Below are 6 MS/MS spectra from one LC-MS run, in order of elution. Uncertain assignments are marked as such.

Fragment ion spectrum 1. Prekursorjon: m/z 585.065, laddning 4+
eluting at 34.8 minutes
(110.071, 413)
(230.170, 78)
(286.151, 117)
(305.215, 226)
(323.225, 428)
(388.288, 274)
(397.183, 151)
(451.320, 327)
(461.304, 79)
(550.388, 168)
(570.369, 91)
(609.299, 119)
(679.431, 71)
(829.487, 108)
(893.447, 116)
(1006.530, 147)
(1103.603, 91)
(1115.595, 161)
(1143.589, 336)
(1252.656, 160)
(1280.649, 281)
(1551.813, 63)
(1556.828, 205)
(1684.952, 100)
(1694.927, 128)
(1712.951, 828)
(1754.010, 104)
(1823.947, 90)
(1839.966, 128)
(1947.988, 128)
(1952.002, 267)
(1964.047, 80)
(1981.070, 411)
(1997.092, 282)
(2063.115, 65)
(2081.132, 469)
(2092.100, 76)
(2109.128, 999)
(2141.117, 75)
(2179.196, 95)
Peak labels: 451.320 y1 | 305.215 tag ion
Best hit: (tmtpro)-SYPQ(deam)TPPPSPSVDEPK(tmtpro) at M+2
Match confidence: tentative
Also possible: (tmtpro)-QYTLGEFAREQERLHR [doubtful]

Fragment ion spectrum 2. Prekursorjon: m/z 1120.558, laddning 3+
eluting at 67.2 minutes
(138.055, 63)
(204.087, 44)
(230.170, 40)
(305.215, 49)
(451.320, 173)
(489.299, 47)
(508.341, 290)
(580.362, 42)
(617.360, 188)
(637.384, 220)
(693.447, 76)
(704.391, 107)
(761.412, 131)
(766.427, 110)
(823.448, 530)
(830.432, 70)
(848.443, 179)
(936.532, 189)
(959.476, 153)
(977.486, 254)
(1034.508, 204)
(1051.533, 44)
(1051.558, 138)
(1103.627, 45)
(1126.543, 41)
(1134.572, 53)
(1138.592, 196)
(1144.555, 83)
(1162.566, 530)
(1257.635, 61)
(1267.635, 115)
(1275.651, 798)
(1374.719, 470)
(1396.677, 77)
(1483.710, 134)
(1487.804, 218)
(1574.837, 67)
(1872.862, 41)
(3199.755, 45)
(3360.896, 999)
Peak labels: 451.320 y1 | 508.341 y2 | 637.384 y3 | 766.427 y4 | 823.448 y5 | 936.532 y6 | 1051.558 y7 | 1138.592 y8 | 1267.635 y9 | 1396.677 y10 | 1483.710 y11 | 1872.862 y15 | 489.299 b2 | 617.360 b3 | 704.391 b4 | 761.412 b5 | 848.443 b6 | 977.486 b7 | 1034.508 b8 | 1162.566 b9 | 1275.651 b10 | 1374.719 b11 | 1487.804 b12 | 1574.837 b13 | 830.432 b6-H2O | 959.476 b7-H2O | 1144.555 b9-H2O | 1257.635 b10-H2O | 1134.572 a9 | 305.215 tag ion
Best hit: (tmtpro)-PSQSGSEGQLVLSSSQSEESDLGEEGK(tmtpro)
Match confidence: fairly confident
Mods: a TMTpro tag on the N-terminus and a TMTpro tag on K27
Molecular formula: C126[13C]14H229N33[15N]4O57
Organism: Rattus norvegicus

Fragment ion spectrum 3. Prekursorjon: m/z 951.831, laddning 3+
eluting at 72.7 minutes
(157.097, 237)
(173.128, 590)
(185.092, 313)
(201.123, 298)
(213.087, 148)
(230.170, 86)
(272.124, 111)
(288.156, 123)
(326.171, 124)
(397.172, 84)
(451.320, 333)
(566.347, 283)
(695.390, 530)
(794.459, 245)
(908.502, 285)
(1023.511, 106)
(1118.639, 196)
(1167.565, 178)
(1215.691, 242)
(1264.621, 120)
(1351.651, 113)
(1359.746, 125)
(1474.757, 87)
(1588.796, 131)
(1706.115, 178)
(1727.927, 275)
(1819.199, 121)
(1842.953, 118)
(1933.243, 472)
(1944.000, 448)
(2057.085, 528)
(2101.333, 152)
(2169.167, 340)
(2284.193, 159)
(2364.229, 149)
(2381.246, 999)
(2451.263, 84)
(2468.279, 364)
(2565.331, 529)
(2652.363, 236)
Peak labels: 451.320 y1 | 566.347 y2 | 695.390 y3 | 794.459 y4 | 908.502 y5 | 1118.639 y7 | 1215.691 y8 | 1359.746 y10 | 1727.927 y13 | 1842.953 y14 | 1944.000 y15 | 2057.085 y16 | 201.123 b2 | 288.156 b3 | 2364.229 y19-H2O | 2451.263 y20-H2O | 173.128 a2 | 157.097 int(SP-CO) | 185.092 int(SP) | 213.087 int(PD) | 272.124 int(SPS) | 326.171 int(PDI) | 397.172 int(PSPD)
Best hit: SISPSPDILTDRPDSGPPLNVEDK(tmtpro)
Match confidence: confident
Mods: a TMTpro tag on K24
Molecular formula: C117[13C]7H202N30[15N]2O44

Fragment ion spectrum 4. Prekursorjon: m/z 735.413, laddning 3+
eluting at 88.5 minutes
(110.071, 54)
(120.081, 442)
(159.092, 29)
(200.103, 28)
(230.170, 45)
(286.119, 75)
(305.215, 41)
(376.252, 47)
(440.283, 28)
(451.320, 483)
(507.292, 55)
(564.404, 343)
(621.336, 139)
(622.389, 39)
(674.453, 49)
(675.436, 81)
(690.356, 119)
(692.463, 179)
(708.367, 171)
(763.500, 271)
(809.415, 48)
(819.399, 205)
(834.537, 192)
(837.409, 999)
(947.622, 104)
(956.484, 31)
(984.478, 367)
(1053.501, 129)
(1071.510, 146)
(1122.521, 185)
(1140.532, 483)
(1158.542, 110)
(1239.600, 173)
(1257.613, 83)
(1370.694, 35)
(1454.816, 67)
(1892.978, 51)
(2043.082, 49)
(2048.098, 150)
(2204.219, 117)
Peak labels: 451.320 y1 | 564.404 y2 | 692.463 y3 | 763.500 y4 | 834.537 y5 | 947.622 y6 | 376.252 b1 | 507.292 b2 | 621.336 b3 | 708.367 b4 | 837.409 b5 | 984.478 b6 | 1071.510 b7 | 1158.542 b8 | 1257.613 b9 | 1370.694 b10 | 674.453 y3-H2O | 675.436 y3-NH3 | 690.356 b4-H2O | 819.399 b5-H2O | 1053.501 b7-H2O | 1140.532 b8-H2O | 1239.600 b9-H2O | 809.415 a5 | 956.484 a6 | 2204.219 precursor | 200.103 int(AQ) | 120.081 imm(F) | 305.215 tag ion
Best hit: (tmtpro)-AMNSEFSSVLAAQLK(tmtpro)
Match confidence: confident
Mods: a TMTpro tag on the N-terminus and a TMTpro tag on K15
Molecular formula: C85[13C]14H164N20[15N]4O29S

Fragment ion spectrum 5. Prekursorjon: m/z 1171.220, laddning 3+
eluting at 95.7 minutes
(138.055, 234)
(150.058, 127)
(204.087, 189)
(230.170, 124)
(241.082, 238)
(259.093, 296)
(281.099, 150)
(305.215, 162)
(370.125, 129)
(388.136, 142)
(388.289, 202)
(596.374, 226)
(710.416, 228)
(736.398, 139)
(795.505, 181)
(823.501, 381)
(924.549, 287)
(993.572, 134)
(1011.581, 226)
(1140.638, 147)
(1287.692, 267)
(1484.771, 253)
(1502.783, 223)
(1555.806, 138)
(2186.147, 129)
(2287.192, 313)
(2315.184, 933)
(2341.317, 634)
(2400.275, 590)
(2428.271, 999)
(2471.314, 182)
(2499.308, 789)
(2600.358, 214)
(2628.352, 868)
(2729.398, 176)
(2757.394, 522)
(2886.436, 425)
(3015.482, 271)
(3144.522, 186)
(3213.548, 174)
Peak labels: 150.058 y1 | 281.099 y2 | 596.374 b2 | 710.416 b4 | 823.501 b5 | 924.549 b6 | 1011.581 b7 | 1287.692 b9 | 1502.783 b11 | 2186.147 b17 | 2315.184 b18 | 2428.271 b19 | 2499.308 b20 | 2628.352 b21 | 2757.394 b22 | 2886.436 b23 | 3015.482 b24 | 3144.522 b25 | 993.572 b7-H2O | 1140.638 b8-H2O | 1484.771 b11-H2O | 1555.806 b12-H2O | 3213.548 b26-H2O | 795.505 a5 | 2287.192 a18 | 2400.275 a19 | 2471.314 a20 | 2600.358 a21 | 2729.398 a22 | 241.082 int(EE-H2O) | 259.093 int(EE) | 370.125 int(EEE-H2O) | 388.136 int(EEE) | 305.215 tag ion
Best hit: K(tmtpro)YGGITSFENTAIEVDREIAEEEEESMM
Match confidence: confident
Mods: a TMTpro tag on K1
Molecular formula: C143[13C]7H236N34[15N]2O56S2
Organism: Rattus norvegicus

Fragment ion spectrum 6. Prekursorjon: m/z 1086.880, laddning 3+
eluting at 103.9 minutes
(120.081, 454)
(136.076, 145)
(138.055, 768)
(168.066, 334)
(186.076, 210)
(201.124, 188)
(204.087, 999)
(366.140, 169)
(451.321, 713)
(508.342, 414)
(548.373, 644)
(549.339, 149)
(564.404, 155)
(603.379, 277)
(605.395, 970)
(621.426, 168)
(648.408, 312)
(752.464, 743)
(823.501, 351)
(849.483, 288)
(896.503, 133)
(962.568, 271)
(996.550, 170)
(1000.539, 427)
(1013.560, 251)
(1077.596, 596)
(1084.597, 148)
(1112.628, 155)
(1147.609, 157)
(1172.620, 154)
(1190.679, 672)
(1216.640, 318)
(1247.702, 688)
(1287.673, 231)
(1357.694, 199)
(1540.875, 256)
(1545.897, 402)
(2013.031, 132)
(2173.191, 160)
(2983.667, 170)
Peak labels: 451.321 y1 | 548.373 y2 | 605.395 y3 | 752.464 y4 | 823.501 y5 | 201.124 b2 | 120.081 imm(F)
Best hit: TVLFGFGSGTGLSFADLASSNSGDFAFGPK(tmtpro)
Match confidence: tentative

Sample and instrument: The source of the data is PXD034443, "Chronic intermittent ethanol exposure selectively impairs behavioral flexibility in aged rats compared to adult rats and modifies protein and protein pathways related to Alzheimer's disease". The biological source of the sample is Rattus norvegicus. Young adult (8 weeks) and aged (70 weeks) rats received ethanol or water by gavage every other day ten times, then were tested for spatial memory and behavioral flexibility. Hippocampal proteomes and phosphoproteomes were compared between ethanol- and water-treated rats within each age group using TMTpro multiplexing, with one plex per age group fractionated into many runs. Sample conditions: material: hippocampus; time: young adult (8 weeks old at start); tmt mix: ethanol gavage and water gavage rats; fraction: 11. Proteins were subjected to digestion with trypsin. MS used: Q Exactive HF.